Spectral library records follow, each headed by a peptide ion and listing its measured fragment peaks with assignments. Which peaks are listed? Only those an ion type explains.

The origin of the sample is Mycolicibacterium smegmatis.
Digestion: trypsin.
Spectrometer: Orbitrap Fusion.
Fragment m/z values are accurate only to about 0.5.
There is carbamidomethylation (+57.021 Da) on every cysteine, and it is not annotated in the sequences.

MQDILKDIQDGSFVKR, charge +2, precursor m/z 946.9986
175.13=69.4 (y1)
260.13=25.7 (b2)
357.21=27.4 (b3-H2O)
375.12=100.0 (b3)
376.20=22.9 (b3+i)
385.24=21.6 (y3-NH3)
488.26=52.5 (b4)
489.24=22.3 (b4+i)
573.35=19.9 (a5)
601.24=19.4 (b5)
647.09=19.1 (y11²⁺)
693.40=56.2 (y6)
694.39=25.4 (y6+i)
703.52=24.7 (y12²⁺)
808.45=31.8 (y7)
844.55=33.9 (b7)
936.53=33.3 (y8)
1049.64=39.2 (y9)
1164.62=66.8 (y10)
1165.69=20.9 (y10+i)
1292.77=41.4 (y11)
1293.74=29.6 (y11+i)
Certainty: firm, 99%

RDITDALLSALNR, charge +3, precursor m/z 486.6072
129.10=4.8 (a1)
157.05=7.7 (y1-H2O)
175.17=18.9 (y1)
254.06=4.5 (b2-H2O)
255.09=6.3 (b2-NH3)
272.10=19.2 (b2)
289.12=7.7 (y2)
402.25=28.1 (y3)
403.36=5.9 (y3+i)
473.33=25.9 (y4)
474.22=5.9 (y4+i)
542.27=5.8 (y5-H2O)
543.35=8.9 (y5-NH3)
560.28=100.0 (y5)
561.30=29.2 (y5+i)
584.31=6.7 (b5-NH3)
601.28=69.4 (b5)
602.36=27.3 (b5+i)
672.38=78.7 (b6)
785.45=52.2 (b7)
Certainty: firm, 99%

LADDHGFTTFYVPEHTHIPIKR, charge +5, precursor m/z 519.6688
120.21=29.0 (imm(F))
136.09=100.0 (imm(Y))
157.12=19.9 (y1-H2O or a2)
175.16=29.6 (y1)
185.18=23.7 (b2)
257.19=19.7 (y4²⁺)
300.15=30.2 (b3)
501.53=22.8 (y8²⁺)
513.37=61.4 (y4)
514.31=19.7 (y4+i)
614.59=99.8 (y10²⁺)
626.49=18.6 (y5)
663.96=12.5 (y11²⁺)
763.58=24.2 (y6)
864.57=17.1 (y7)
Certainty: firm, 99%

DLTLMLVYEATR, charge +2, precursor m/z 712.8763
175.13=55.4 (y1)
201.20=83.1 (a2)
229.11=47.0 (b2)
312.17=78.5 (b3-H2O)
330.19=52.3 (b3)
347.24=30.0 (y3)
425.27=33.8 (b4-H2O)
443.23=22.0 (b4)
476.27=16.7 (y4)
574.38=14.8 (b5)
639.35=63.4 (y5)
640.39=21.5 (y5+i)
738.38=73.8 (y6)
739.38=16.3 (y6+i)
851.53=89.0 (y7)
852.54=27.0 (y7+i)
982.59=100.0 (y8)
983.54=22.9 (y8+i)
1095.61=35.8 (y9)
1196.65=19.4 (y10)
Certainty: firm, 99%

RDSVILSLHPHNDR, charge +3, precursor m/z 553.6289
129.13=6.6 (a1)
175.17=22.4 (y1)
271.15=12.5 (y4²⁺)
319.77=28.0 (y5²⁺)
388.18=8.3 (y6²⁺)
404.18=8.6 (y3)
458.29=8.7 (b4)
511.46=7.0 (b9²⁺)
541.23=14.3 (y4)
548.00=7.7 (precursor-H2O³⁺)
571.38=17.6 (b5)
621.31=7.5 (y5-NH3)
638.35=100.0 (y5)
639.33=26.8 (y5+i)
684.49=9.3 (b6)
753.43=11.8 (b7-H2O)
771.58=21.8 (b7)
772.46=5.3 (b7+i)
775.53=9.2 (y6)
884.61=33.6 (b8)
885.61=17.2 (b8+i)
1021.67=8.7 (b9)
Certainty: firm, 99%